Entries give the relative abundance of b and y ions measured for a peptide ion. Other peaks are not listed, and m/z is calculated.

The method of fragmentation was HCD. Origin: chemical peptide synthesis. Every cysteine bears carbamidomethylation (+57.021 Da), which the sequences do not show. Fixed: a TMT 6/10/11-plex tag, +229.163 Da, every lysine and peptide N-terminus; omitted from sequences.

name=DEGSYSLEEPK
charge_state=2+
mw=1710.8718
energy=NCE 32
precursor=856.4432
# M/Z;Abund;Annotation
345.197;19;b1
376.276;9;y1
473.328;100;y2
474.240;16;b2
531.261;7;b3
602.371;16;y3
618.293;14;b4
731.414;12;y4
781.357;14;b5
844.498;7;y5
868.389;19;b6
931.530;11;y6
981.473;13;b7
1094.593;5;y7
1110.515;30;b8
1181.625;3;y8
1238.647;8;y9
1239.558;40;b9
1336.611;1;b10
1367.689;5;y10

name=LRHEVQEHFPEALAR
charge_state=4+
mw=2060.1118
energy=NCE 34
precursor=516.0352
# M/Z;Abund;Annotation
175.119;10;y1
246.156;3;y2
250.181;2;b2^2
328.690;58;y6^2
343.254;1;b1
359.240;5;y3
374.547;1;b7^3
383.232;5;b4^2
402.224;5;y7^2
420.233;37;b8^3
430.277;30;y4
432.766;4;b5^2
469.256;5;b9^3
496.796;20;b6^2
501.607;1;b10^3
544.621;2;b11^3
559.320;25;y5
561.317;100;b7^2
568.300;2;b12^3
629.846;79;b8^2
656.373;84;y6
703.381;8;b9^2
765.457;1;b4
803.441;4;y7
992.584;1;b6
1121.626;7;b7

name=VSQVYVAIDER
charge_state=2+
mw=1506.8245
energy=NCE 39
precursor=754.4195
# M/Z;Abund;Annotation
175.119;29;y1
304.162;100;y2
329.239;16;b1
416.271;9;b2
419.188;3;y3
532.273;2;y4
544.329;24;b3
603.310;3;y5
643.398;26;b4
702.378;2;y6
806.461;20;b5
865.441;5;y7
905.529;9;b6
964.510;3;y8
976.567;8;b7
1092.568;2;y9
1179.600;6;y10
1204.677;5;b9
1333.720;1;b10

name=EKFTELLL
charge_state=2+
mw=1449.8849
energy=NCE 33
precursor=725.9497
# M/Z;Abund;Annotation
245.186;6;y2
359.213;3;b1
482.797;8;b4^2
547.318;80;b5^2
603.860;100;b6^2
660.402;58;b7^2
1093.629;2;b5
1206.714;1;b6

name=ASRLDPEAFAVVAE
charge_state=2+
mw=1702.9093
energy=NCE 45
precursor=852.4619
# M/Z;Abund;Annotation
301.207;19;b1
388.239;11;b2
499.777;81;b7^2
535.296;59;b8^2
544.340;19;b3
608.830;37;b9^2
657.424;7;b4
772.451;100;b5
998.547;19;b7
1069.584;15;b8
1216.652;7;b9

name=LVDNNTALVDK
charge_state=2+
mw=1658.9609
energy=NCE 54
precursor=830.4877
# M/Z;Abund;Annotation
343.254;100;b1
376.276;44;y1
442.323;22;b2
491.303;9;y2
557.350;43;b3
590.371;4;y3
671.393;13;b4
703.455;1;y4
774.492;1;y5
785.435;11;b5
886.483;4;b6
957.520;2;b7

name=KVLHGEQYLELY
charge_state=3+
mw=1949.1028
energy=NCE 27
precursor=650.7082
# M/Z;Abund;Annotation
182.081;19;y1
295.165;21;y2
468.823;4;b4^2
561.855;8;b6^2
625.885;28;b7^2
707.416;49;b8^2
763.958;33;b9^2
799.581;1;b3
828.480;100;b10^2
885.022;9;b11^2

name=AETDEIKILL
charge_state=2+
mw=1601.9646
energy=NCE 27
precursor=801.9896
# M/Z;Abund;Annotation
301.207;9;b1
430.250;10;b2
531.298;4;b3
623.358;31;b7^2
646.325;21;b4
679.900;62;b8^2
715.528;6;y4
736.442;100;b9^2
775.367;8;b5
828.612;6;y5
888.451;5;b6
957.655;13;y6
1072.682;2;y7
1173.729;4;y8
1302.772;5;y9

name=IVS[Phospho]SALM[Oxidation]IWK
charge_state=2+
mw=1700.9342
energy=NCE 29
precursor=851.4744
# M/Z;Abund;Annotation
343.254;100;b1
376.276;82;y1
442.323;67;b2
562.355;77;y2
675.439;31;y3
767.390;19;b5
822.474;31;y4
880.474;23;b6
935.559;19;y5
1006.596;12;y6
1027.510;10;b7
1093.628;43;y7
1140.594;16;b8
1260.626;14;y8
1326.673;11;b9
1359.694;9;y9

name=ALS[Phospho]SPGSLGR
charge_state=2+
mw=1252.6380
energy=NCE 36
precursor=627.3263
# M/Z;Abund;Annotation
175.119;75;y1
232.140;14;y2
301.207;100;b1
337.185;6;y7^2
345.224;9;y3
414.291;42;b2
432.257;7;y4
489.278;10;y5
586.331;61;y6
673.363;32;y7

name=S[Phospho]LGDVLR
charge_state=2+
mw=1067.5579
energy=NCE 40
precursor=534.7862
# M/Z;Abund;Annotation
175.119;100;y1
288.203;9;y2
387.271;93;y3
397.169;16;b1
502.298;4;y4
510.253;1;b2
559.320;12;y5
567.274;3;b3
672.404;11;y6
682.301;22;b4
781.369;9;b5
894.453;2;b6

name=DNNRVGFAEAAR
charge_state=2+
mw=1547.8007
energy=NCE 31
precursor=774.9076
# M/Z;Abund;Annotation
175.119;21;y1
246.156;1;y2
317.193;18;y3
345.197;6;b1
459.240;2;b2
517.273;2;y5
545.791;1;y10^2
573.283;2;b3
602.813;100;y11^2
616.815;6;b9^2
652.333;4;b10^2
664.341;1;y6
687.852;11;b11^2
721.363;6;y7
729.384;5;b4
820.431;10;y8
828.453;2;b5
976.532;1;y9
1103.579;2;b8
1204.618;8;y11
1232.622;18;b9
1303.659;3;b10
1374.696;22;b11

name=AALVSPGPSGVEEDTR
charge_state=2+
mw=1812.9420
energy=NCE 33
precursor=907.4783
# M/Z;Abund;Annotation
175.119;8;y1
276.167;100;y2
301.207;24;b1
372.244;42;b2
391.194;6;y3
485.328;60;b3
520.236;7;y4
572.267;2;y11^2
584.397;51;b4
615.784;1;y12^2
649.279;2;y5
671.429;40;b5
805.369;2;y7
825.503;5;b7
989.453;3;y9
1046.475;4;y10
1066.609;1;b10
1143.528;19;y11
1230.560;13;y12
1329.628;6;y13
1442.712;2;y14
1513.749;2;y15
1538.790;2;b14

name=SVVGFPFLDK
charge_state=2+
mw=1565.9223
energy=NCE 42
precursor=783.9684
# M/Z;Abund;Annotation
317.202;87;b1
376.276;100;y1
416.271;87;b2
424.758;1;y5^2
491.303;26;y2
515.339;45;b3
572.361;84;b4
604.387;20;y3
719.429;41;b5
751.455;9;y4
816.482;2;b6
848.508;60;y5
963.550;7;b7
995.576;7;y6
1052.598;14;y7
1076.634;2;b8
1151.666;6;y8
1191.661;5;b9
1250.735;2;y9